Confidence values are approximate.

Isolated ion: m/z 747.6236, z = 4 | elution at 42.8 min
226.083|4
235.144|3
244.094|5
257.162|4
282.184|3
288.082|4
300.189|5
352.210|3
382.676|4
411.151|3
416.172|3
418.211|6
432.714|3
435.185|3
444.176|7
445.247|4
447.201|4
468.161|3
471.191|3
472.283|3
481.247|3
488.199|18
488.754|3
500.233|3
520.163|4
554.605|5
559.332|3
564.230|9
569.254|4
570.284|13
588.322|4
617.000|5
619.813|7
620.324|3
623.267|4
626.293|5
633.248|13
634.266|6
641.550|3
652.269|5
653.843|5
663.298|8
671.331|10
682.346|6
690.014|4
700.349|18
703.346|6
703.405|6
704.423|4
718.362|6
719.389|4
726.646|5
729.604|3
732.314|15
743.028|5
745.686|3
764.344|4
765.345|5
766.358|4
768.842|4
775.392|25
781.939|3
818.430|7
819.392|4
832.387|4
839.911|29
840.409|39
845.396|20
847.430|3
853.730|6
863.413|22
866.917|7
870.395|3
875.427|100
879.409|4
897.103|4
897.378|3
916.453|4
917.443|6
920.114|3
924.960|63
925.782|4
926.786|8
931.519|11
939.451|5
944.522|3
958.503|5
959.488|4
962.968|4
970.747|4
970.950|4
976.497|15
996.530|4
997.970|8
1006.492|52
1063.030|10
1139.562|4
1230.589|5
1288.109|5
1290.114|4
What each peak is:
  703.405 y6+
  352.210 y6++
  235.144 y6+++
  818.430 y7+
  931.519 y8+
  588.322 y10++
  653.843 y11++
  718.362 y12++
  775.392 y13++
  839.911 y14++
  875.427 y15++
  924.960 y16++
  1006.492 y17++
  671.331 y17+++
  1063.030 y18++
  1230.589 y21++
  1288.109 y22++
  925.782 y24+++
  300.189 b3+
  700.349 b7+
  863.413 b8+
  976.497 b9+
  1139.562 b10+
  866.917 y15-NH3++
  916.453 y16-NH3++
  997.970 y17-NH3++
  282.184 b3-H2O+
  682.346 b7-H2O+
  845.396 b8-H2O+
  958.503 b9-H2O+
  226.083 internal-EN-H2O
  244.094 internal-EN
  257.162 internal-QK
  288.082 internal-DGD
  840.409 y14++ M+1
Possible sequences: {"VISIDGDYLYVAENEMMLIDKDGQKK": "almost certain, 99%"}
Mods: none
Molecular formula: C131H211N31O44S2
Precursor mass error: -0.5 ppm
Intensity explained: 62%
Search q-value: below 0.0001
Residues the ladder does not order: V1-I2, G6-D7, M17-L18, K21-K26

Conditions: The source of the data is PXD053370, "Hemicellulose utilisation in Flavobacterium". The material is from Flavobacterium sp. F52. Experimental condition: strain: DSM2064 (UW101); material: whole cells; medium: minimal A medium with xyloglucan. Peptides were produced with trypsin as the protease. Which instrument? Orbitrap Fusion.